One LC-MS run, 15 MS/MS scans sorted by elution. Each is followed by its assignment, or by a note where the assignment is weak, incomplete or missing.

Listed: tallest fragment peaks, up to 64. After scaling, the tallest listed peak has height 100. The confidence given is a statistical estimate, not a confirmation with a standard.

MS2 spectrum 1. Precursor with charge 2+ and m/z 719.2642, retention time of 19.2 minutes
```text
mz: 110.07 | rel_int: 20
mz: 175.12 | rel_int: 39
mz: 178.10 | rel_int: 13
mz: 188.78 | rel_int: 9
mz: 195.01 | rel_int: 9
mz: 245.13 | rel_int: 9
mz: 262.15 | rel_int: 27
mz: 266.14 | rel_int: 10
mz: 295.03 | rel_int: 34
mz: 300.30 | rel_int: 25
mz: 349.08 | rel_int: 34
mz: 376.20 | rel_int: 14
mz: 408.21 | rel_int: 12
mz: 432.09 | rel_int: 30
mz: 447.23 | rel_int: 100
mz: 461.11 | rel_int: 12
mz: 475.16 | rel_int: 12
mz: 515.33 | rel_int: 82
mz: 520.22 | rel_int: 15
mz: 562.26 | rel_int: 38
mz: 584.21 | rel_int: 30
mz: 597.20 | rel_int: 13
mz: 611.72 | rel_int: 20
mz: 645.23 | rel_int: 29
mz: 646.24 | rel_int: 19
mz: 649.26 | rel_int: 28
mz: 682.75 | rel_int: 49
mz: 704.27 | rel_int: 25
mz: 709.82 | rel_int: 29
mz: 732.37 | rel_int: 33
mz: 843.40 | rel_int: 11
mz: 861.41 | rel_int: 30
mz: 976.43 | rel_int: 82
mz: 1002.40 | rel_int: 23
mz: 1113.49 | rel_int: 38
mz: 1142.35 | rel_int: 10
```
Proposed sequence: no peptide assigned

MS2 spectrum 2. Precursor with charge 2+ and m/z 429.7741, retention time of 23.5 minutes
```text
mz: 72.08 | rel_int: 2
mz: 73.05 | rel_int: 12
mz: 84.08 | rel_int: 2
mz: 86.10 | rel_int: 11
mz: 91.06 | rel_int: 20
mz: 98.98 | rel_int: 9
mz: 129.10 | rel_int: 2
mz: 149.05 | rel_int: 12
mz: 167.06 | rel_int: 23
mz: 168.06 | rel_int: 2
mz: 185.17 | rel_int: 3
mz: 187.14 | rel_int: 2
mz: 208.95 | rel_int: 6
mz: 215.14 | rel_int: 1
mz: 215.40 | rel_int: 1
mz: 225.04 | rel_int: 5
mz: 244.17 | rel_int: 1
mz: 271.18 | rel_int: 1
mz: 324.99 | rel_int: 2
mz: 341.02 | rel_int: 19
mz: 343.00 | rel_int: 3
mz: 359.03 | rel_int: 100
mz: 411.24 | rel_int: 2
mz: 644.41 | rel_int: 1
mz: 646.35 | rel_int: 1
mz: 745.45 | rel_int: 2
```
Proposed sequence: ITVLREK - 35%
Peaks accounted for: y5 644.41 | y6 +T 745.45 | b2 +IT 215.14 | y1-H2O 129.10 | a2 187.14 | imm. V 72.08 | imm. K-NH3 84.08 | imm. L/I 86.10

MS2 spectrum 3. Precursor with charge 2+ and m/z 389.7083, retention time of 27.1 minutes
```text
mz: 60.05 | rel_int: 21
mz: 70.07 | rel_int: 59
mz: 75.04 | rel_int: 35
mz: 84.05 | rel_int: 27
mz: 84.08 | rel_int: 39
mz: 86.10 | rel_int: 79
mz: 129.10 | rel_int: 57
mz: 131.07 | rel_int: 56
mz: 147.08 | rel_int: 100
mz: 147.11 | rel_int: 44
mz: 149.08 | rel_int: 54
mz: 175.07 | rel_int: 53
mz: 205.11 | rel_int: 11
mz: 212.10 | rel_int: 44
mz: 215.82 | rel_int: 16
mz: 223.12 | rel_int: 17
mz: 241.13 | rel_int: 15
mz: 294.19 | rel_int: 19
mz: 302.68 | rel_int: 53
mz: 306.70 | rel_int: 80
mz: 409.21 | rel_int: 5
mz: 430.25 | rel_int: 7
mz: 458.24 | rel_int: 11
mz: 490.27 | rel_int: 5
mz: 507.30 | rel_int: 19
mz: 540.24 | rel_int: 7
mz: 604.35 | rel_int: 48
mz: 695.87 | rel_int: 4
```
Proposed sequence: SSPNVFK - 60%
Peaks accounted for: y1 +K 147.11 | y2 +F 294.19 | y4 +NV 507.30 | y5 +P 604.35 | y5^2 302.68 | b2 +SS 175.07 | y1-H2O 129.10 | y4-NH3 490.27 | a1 60.05 | a2 147.08 | int. PN 212.10 | int. PNVF 458.24 | imm. P 70.07 | imm. K-NH3 84.08

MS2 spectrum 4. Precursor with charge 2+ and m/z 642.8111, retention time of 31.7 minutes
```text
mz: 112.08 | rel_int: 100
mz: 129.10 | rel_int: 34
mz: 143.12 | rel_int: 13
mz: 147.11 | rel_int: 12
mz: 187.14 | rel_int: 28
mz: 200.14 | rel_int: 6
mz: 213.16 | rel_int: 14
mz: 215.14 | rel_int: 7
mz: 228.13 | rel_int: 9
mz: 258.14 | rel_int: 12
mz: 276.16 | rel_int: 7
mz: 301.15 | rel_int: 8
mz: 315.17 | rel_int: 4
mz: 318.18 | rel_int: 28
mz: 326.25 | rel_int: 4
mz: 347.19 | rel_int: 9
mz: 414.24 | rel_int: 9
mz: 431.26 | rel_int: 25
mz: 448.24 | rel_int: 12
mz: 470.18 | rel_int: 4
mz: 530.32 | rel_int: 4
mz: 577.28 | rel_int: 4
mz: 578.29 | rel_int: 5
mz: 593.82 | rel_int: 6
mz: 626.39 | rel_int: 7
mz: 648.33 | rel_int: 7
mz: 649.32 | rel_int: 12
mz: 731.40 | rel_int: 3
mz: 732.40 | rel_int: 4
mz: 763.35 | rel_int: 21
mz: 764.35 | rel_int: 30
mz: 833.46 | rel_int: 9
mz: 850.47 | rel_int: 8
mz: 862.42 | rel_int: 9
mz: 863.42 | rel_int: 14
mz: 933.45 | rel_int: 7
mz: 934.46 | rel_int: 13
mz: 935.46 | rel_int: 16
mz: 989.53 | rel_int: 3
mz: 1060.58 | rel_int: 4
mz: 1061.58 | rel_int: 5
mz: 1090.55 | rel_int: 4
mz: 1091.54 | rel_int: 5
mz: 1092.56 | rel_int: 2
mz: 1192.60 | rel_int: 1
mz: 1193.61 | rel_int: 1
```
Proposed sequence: no reliable match

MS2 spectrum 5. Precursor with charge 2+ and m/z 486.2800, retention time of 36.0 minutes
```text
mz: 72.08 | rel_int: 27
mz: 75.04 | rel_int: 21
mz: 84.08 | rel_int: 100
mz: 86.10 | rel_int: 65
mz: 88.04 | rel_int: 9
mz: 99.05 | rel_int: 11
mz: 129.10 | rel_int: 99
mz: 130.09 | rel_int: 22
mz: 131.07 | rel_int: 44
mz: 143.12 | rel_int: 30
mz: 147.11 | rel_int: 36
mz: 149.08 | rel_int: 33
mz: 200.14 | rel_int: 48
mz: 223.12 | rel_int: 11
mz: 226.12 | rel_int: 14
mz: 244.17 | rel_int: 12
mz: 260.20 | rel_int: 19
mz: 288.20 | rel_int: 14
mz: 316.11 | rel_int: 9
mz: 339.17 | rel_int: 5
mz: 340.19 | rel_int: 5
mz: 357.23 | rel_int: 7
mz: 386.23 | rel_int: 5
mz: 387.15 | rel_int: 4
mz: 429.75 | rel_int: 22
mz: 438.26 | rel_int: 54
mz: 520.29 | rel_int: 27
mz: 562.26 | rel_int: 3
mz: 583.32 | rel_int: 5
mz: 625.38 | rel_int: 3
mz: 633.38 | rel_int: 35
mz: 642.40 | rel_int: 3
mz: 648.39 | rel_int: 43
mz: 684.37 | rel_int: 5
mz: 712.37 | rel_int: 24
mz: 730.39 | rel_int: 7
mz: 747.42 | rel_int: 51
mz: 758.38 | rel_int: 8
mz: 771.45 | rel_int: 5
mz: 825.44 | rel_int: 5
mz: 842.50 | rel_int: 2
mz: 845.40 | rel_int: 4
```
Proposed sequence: (ac)-SSIRPELK - 80%
Peaks accounted for: y1 +K 147.11 | y2 +L 260.20 | y5 +RPE 642.40 | y7 +SI 842.50 | b5 583.32 | b6 +E 712.37 | b7 +L 825.44 | y1-H2O 129.10 | y1-NH3 130.09 | y5-NH3 625.38 | a6 684.37 | imm. K-NH3 84.08 | imm. L/I 86.10

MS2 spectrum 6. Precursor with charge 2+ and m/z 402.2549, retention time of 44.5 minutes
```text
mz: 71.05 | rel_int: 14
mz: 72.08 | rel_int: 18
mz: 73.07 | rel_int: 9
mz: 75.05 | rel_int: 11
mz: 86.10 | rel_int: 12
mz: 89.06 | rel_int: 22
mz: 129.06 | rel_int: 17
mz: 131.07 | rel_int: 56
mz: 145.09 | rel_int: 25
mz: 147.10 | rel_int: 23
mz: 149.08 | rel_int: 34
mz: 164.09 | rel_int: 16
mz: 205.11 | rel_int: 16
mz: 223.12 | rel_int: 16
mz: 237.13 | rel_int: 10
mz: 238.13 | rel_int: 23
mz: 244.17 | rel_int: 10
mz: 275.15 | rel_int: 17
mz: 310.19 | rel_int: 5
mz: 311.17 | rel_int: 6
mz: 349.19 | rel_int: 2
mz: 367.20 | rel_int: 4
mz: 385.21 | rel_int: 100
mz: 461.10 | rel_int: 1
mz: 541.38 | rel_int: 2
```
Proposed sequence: VYALLPK - 20% or VYALIPK - 10%
The I/L forms fit the peaks equally well.
Peaks accounted for (top candidate): y2 +PK 244.17 | y5 +ALL 541.38 | imm. V 72.08 | imm. L/I 86.10

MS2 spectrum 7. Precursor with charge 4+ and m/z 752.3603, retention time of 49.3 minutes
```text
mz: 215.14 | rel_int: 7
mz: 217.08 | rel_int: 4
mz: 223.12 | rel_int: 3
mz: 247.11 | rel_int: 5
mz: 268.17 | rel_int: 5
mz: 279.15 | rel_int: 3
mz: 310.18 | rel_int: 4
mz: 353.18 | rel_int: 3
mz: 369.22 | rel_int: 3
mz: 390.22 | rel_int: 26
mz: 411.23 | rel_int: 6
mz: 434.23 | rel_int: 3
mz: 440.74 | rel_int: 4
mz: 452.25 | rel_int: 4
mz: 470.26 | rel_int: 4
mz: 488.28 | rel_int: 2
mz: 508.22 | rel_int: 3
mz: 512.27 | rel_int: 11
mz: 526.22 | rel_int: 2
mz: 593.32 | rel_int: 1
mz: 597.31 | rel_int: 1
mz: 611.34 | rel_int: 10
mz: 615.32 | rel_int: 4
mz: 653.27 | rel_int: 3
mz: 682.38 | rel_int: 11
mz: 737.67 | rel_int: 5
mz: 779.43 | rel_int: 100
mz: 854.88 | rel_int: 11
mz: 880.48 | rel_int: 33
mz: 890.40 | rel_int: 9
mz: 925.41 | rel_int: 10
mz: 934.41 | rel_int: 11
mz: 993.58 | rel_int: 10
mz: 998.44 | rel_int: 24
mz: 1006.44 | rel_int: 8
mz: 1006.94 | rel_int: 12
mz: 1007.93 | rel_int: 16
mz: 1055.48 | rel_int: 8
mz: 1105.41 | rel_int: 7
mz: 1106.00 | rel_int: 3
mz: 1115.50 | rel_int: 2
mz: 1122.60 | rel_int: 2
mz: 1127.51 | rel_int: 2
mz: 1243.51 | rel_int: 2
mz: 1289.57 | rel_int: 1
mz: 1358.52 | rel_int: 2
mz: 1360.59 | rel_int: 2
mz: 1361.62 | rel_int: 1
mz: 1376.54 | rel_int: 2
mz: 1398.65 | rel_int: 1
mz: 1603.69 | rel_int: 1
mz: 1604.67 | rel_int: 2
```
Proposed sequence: unknown

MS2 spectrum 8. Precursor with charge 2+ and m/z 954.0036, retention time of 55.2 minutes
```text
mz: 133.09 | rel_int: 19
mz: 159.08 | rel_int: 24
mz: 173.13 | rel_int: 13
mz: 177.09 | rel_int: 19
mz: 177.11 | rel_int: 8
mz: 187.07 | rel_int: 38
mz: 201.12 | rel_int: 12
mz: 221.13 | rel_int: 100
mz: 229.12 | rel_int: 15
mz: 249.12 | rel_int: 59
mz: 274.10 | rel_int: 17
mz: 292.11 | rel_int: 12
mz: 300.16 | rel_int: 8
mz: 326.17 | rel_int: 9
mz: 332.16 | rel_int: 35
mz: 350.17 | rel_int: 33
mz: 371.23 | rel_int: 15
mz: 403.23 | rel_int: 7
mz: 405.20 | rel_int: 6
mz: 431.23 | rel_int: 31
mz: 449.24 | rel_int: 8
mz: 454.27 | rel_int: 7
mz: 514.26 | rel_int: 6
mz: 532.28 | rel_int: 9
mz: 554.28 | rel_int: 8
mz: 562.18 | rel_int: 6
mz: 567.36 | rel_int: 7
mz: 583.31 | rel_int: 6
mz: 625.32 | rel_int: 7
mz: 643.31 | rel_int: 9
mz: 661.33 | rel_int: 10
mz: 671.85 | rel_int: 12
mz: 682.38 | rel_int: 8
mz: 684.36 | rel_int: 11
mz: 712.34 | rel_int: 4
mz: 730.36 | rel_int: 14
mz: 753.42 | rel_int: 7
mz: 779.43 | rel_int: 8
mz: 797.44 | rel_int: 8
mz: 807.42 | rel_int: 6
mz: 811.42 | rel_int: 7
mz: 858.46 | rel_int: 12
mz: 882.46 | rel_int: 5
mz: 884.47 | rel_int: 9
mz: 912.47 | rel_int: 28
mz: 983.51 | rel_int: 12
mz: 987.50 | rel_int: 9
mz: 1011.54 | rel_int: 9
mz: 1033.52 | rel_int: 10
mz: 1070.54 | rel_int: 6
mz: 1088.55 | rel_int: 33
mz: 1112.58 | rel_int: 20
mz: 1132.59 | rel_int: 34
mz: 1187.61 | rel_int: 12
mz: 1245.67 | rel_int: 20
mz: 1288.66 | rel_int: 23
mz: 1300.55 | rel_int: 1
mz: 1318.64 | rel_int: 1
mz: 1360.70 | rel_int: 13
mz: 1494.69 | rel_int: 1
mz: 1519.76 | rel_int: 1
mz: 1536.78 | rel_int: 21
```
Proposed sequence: unknown

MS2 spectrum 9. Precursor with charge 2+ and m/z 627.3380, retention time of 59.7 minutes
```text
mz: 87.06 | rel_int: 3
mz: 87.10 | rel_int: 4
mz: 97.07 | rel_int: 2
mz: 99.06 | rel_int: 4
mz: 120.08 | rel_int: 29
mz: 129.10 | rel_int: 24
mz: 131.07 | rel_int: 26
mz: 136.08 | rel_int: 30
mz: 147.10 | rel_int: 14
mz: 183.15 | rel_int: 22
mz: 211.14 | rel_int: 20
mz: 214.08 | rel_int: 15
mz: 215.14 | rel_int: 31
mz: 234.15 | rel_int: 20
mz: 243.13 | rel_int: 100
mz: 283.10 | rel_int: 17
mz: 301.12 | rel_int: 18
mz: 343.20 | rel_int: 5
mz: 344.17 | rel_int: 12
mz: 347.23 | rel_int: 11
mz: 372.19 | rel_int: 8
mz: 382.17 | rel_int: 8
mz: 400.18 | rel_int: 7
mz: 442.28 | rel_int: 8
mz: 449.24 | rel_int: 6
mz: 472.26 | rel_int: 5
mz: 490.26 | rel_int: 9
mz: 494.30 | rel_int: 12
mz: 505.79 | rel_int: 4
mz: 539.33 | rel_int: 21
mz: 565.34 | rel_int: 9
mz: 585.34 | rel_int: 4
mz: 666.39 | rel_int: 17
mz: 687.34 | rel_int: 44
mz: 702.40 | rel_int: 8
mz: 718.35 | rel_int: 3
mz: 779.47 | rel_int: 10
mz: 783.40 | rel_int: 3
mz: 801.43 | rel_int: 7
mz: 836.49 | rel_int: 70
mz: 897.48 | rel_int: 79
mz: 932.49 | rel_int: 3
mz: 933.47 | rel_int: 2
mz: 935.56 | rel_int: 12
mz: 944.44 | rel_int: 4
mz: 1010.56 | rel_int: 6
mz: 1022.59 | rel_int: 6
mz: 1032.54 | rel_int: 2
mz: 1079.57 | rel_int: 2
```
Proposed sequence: GSSSVGLTAFISK - 99%
Formula: C55H92N14O19
Calculated monoisotopic mass: 1252.6663 Da
Precursor mass error: -3.9 ppm
Species: Plasmodium falciparum
Peaks accounted for: y2 +SK 234.15 | y3 +I 347.23 | y4 +F 494.30 | y5 +A 565.34 | y6 +T 666.39 | y7 +L 779.47 | y8 +G 836.49 | y9 +V 935.56 | y10 +S 1022.59 | y1-H2O 129.10 | b3-H2O 214.08 | b4-H2O 301.12 | b5-H2O 400.18 | int. GLTA 343.20 | imm. F 120.08

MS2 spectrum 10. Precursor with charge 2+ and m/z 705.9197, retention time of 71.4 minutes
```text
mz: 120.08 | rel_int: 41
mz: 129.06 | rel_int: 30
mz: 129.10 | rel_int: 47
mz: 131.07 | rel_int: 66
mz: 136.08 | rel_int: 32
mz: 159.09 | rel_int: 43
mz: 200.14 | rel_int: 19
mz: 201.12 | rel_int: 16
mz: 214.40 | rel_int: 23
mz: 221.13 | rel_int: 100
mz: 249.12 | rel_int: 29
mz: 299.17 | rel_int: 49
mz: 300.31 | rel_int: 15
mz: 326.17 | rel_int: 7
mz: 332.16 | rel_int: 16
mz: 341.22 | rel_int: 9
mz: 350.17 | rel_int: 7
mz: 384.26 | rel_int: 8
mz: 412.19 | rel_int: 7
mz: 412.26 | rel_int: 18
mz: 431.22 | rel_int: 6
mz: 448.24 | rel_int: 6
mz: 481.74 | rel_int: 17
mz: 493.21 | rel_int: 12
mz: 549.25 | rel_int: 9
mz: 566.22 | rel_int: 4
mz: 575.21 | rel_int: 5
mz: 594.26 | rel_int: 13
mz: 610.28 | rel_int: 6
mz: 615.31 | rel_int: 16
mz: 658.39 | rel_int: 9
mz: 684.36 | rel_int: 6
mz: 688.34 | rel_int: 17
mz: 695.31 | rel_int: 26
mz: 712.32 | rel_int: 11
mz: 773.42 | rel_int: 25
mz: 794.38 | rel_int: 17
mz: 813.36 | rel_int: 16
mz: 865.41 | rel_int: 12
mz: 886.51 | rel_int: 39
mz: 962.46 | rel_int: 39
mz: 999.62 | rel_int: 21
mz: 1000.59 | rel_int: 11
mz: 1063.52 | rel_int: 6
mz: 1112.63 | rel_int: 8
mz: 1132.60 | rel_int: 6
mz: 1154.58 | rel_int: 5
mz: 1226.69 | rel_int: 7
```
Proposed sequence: IANLLIDNNGILK - 90%
Formula: C63H111N17O19
Calculated monoisotopic mass: 1409.8242 Da
Precursor mass error: +0.4 ppm
Species: Plasmodium falciparum
Peaks accounted for: y6 658.39 | y7 +D 773.42 | y8 +I 886.51 | b3 +IAN 299.17 | b4 +L 412.26 | y1-H2O 129.10 | a4 384.26

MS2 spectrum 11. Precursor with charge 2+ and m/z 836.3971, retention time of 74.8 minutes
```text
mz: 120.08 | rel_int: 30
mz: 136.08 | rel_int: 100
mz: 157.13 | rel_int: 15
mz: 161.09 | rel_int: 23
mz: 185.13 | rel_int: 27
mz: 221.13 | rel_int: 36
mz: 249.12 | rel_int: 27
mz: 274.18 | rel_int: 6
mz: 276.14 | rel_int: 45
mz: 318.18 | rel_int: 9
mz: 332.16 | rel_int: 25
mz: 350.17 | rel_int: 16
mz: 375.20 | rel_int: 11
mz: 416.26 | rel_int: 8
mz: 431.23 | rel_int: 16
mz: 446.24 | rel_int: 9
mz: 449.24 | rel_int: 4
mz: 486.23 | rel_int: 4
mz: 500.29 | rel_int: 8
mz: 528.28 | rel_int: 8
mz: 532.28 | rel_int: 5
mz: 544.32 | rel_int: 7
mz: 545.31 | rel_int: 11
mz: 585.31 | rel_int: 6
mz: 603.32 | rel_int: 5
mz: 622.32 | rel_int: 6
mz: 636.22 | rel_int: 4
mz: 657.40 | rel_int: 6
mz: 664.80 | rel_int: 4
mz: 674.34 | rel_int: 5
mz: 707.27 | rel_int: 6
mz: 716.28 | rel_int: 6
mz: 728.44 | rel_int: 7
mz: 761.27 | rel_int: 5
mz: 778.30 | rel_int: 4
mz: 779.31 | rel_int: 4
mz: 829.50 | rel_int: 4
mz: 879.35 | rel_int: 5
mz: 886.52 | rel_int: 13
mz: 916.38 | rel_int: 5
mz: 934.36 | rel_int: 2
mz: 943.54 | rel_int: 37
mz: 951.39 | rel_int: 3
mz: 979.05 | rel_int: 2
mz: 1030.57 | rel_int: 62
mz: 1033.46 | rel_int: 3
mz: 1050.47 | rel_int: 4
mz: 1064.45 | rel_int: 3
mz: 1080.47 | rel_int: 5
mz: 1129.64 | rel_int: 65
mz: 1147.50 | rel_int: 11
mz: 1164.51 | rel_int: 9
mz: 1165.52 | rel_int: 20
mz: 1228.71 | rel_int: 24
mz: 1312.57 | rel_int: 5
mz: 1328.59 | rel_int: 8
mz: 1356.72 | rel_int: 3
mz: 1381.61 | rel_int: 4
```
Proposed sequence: no reliable match

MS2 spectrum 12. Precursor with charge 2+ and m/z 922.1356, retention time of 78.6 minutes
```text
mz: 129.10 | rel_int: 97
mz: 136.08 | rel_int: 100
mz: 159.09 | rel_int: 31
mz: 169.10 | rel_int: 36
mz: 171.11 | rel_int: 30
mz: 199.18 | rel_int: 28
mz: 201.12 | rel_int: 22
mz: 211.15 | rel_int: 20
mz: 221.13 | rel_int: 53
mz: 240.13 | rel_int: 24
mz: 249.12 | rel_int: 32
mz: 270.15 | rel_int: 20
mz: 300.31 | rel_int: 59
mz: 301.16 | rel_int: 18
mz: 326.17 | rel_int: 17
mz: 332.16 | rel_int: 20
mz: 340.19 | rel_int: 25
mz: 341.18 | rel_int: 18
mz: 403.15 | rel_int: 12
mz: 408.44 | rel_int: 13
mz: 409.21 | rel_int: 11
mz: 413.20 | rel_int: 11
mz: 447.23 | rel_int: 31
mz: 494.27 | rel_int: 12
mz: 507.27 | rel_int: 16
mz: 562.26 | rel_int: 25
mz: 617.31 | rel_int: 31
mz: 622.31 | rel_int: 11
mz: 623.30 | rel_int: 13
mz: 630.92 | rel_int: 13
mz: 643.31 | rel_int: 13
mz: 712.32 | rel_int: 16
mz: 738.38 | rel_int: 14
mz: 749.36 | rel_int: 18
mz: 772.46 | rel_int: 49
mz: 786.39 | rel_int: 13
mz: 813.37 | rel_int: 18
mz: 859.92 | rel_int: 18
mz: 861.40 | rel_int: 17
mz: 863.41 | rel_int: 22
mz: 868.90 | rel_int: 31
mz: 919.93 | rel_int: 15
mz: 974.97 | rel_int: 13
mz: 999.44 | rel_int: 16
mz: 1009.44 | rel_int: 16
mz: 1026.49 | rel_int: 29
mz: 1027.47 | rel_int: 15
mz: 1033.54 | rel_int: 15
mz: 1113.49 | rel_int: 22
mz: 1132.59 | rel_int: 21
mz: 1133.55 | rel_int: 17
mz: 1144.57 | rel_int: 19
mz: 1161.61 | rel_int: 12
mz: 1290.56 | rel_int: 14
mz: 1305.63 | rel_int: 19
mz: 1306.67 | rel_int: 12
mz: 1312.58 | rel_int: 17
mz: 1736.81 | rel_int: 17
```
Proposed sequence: no confident match

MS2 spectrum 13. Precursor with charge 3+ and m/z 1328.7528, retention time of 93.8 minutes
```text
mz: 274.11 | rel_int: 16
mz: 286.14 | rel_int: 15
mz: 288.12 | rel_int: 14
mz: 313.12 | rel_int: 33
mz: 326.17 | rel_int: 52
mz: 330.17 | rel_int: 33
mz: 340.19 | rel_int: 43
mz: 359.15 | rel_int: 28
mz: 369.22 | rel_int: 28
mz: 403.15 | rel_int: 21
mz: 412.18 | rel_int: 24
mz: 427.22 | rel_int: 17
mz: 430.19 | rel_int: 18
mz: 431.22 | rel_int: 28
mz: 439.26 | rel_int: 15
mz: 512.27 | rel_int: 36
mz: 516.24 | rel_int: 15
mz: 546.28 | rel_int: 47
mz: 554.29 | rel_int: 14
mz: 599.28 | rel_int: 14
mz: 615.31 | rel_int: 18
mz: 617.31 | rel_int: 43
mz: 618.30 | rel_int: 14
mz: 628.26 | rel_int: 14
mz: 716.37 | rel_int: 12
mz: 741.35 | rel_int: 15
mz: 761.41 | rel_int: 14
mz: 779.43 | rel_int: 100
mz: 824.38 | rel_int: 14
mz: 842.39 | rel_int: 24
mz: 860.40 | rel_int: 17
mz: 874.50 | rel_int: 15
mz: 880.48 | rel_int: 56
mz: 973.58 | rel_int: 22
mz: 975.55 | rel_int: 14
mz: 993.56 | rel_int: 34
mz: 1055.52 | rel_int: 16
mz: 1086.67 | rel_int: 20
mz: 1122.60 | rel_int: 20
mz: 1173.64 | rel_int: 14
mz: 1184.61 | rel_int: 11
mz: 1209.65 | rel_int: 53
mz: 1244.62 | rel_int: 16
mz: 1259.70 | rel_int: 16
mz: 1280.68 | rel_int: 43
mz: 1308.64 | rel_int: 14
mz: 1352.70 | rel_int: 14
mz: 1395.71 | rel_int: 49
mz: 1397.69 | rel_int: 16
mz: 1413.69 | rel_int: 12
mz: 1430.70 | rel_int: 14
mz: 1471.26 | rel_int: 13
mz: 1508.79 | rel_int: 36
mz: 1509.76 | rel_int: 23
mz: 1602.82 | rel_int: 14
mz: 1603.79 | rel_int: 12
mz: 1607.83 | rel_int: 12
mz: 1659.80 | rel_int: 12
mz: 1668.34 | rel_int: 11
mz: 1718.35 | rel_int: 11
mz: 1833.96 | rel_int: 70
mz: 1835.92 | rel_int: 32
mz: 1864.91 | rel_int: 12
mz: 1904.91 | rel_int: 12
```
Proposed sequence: unknown

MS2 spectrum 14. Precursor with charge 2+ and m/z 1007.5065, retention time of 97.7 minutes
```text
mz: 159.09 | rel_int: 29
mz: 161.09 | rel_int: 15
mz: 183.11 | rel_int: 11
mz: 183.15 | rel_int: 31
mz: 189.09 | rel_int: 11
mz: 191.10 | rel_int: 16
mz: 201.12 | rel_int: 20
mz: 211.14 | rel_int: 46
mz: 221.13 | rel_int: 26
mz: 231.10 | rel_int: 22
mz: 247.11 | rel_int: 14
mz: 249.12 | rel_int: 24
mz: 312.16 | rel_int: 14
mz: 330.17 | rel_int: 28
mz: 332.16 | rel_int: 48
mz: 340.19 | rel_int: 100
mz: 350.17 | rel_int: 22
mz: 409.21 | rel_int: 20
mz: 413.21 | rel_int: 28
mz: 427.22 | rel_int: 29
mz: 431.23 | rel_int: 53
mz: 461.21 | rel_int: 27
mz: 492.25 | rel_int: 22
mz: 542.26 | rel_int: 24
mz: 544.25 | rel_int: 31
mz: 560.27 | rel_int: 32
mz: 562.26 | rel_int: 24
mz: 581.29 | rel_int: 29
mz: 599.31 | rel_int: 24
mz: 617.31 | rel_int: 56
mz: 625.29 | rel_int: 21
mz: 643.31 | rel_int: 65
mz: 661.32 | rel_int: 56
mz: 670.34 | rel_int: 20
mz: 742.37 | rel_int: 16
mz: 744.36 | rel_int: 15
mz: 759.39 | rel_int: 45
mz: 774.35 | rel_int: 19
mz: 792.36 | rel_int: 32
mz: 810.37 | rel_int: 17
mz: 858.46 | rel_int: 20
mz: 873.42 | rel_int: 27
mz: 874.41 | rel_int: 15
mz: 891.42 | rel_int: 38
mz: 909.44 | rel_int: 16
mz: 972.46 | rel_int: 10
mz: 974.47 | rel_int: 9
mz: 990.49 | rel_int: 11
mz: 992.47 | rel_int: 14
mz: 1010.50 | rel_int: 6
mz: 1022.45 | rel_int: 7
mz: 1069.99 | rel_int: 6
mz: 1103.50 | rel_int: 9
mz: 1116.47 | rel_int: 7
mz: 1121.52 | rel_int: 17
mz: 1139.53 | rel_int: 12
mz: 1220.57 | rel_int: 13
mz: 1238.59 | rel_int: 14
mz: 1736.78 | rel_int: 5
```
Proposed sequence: no peptide assigned

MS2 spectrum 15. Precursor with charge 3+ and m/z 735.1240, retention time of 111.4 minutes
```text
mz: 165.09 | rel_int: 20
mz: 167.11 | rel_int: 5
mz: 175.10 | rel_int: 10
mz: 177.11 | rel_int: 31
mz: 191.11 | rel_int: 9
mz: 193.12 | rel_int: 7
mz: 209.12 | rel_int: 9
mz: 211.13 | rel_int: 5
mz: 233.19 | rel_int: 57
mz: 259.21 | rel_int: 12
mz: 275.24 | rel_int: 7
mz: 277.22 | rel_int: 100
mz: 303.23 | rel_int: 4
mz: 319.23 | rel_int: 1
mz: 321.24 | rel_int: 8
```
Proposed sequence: not identified

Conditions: Derived from Plasmodium falciparum 3D7. Recorded for this sample: strain: 3D7. Proteolytic enzyme: trypsin. The measurements used Q Exactive HF-X as the mass spectrometer and HCD for fragmentation.